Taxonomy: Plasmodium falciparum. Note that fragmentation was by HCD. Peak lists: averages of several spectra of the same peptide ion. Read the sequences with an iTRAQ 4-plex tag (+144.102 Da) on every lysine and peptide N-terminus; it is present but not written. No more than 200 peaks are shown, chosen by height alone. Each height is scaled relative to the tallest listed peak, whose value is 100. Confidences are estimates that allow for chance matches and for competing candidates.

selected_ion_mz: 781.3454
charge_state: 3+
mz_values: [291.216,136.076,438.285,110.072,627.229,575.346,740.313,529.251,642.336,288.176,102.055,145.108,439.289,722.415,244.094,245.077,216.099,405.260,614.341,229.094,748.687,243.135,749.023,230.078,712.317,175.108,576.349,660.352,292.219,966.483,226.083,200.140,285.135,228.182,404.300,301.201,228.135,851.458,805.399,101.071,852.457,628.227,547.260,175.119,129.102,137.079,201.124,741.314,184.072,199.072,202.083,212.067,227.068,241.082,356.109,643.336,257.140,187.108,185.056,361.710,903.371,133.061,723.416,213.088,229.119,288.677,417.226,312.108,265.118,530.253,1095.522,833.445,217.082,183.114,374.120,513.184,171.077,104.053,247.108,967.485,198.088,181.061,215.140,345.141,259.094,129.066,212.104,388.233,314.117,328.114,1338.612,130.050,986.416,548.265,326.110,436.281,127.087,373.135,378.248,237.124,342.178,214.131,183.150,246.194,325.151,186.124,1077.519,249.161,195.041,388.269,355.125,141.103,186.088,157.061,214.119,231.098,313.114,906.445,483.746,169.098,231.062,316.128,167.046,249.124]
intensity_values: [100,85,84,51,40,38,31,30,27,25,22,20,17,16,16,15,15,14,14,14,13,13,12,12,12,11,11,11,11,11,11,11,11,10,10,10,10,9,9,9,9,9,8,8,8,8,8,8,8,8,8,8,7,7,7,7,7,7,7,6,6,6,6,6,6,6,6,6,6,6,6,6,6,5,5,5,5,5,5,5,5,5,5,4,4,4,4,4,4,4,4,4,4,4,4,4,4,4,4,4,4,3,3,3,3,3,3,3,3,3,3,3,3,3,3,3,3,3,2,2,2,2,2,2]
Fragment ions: y1 +K 291.216, y2 +F 438.285, y3 +H 575.346, y3++ 288.176, y4 +F 722.415, y4++ 361.710, y5 +E 851.458, y6 +D 966.483, y6++ 483.746, y7 +E 1095.522, y9 +NE 1338.612, b1 +S(+79.97) 312.108, b3 +SN 513.184, b4 +N 627.229, b5 +I 740.313, b6 +Y 903.371, y5-H2O 833.445, y5-H2O++ 417.226, y7-H2O 1077.519, b4-H3PO4 529.251, b5-H3PO4 642.336, b6-H3PO4 805.399, b7-H3PO4 906.445, b7-H2O 986.416, a5 712.317, prec-H3PO4+++ 748.687, internal SN-H2O 184.072, internal TN-H2O 198.088, internal NI-CO 200.140, internal SN 202.083, internal TN 216.099, internal ED-CO 217.082, internal NE-H2O 226.083, internal ED-H2O 227.068, internal NI 228.135, internal NN 229.094, internal EE-CO 231.098, internal YT-CO 237.124, internal EE-H2O 241.082, internal NE 244.094, internal ED 245.077, internal YT-H2O 247.108, internal FH-CO 257.140, internal EE 259.094, internal YT 265.118, internal FH 285.135, internal SNN 316.128, internal NNI 342.178, internal TNE 345.141, internal NEE-H2O 355.125, internal EED-H2O 356.109, internal NEE 373.135, internal EED 374.120, E immonium 102.055, H immonium 110.072, Y immonium 136.076, cleaved tag 145.108, Y immonium iso1 137.079, y3++ iso1 288.677, y1 iso1 292.219, b1 iso1 313.114, y2 iso1 439.289, b4-H3PO4 iso1 530.253, y3 iso1 576.349, b4 iso1 628.227, b5-H3PO4 iso1 643.336, y4 iso1 723.416, b5 iso1 741.314, prec-H3PO4+++ iso1 749.023, y5 iso1 852.457, y6 iso1 967.485
Peptide call: S(+79.97)SNNIYTNEEDEFHFK (moderate, 65%) / SS(+79.97)NNIYTNEEDEFHFK (very weak, 35%)